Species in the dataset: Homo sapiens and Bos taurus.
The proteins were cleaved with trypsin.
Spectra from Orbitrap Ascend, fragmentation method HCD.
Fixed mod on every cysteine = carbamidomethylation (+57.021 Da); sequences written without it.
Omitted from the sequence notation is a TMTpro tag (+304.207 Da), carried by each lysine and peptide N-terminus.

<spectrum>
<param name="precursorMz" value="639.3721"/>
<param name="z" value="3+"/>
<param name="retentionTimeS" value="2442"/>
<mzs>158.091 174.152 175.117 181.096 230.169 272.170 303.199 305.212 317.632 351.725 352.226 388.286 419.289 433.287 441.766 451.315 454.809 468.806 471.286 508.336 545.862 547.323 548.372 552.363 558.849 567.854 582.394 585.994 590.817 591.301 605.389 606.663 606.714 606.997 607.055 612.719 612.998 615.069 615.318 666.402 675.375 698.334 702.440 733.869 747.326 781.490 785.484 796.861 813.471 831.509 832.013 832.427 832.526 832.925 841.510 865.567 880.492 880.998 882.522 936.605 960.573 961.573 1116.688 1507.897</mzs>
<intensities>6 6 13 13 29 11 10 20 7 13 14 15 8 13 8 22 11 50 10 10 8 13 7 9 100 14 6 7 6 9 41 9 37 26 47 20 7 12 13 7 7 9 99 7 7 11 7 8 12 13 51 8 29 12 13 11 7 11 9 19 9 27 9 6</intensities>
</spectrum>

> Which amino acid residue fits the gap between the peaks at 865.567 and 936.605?
The residue mass of alanine (A) is 71.037, which matches the gap of 71.038.

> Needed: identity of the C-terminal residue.
Lysine (K).

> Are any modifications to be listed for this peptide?
Yes, list phosphorylation on T6.

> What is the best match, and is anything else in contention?
KGAAPT[Phospho]PPGK (99%)

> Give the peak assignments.
558.849  b(6)-H3PO4++
702.440  y(4)
468.806  b(4)++
605.389  y(3)
606.714  precursor-H3PO4+++
451.315  y(1)
305.212  whole tag
936.605  b(4)
351.725  y(4)++
433.287  b(3)++
865.567  b(3)
508.336  y(2)
303.199  y(3)++
1116.688  b(6)-H3PO4
882.522  y(6)-H3PO4
441.766  y(6)-H3PO4++
785.484  y(5)-H3PO4

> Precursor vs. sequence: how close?
The expected m/z is 639.3777, making the error -8.8 ppm.

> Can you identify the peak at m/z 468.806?
m/z 468.806 is due to b(4)++, that is, the first 4 residues (KGAA), charge 2+.

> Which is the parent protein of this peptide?
Treacle protein (TCOF1, Q13428, Homo sapiens), residues 909 to 918.

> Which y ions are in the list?
y1, y2, y3 and y4.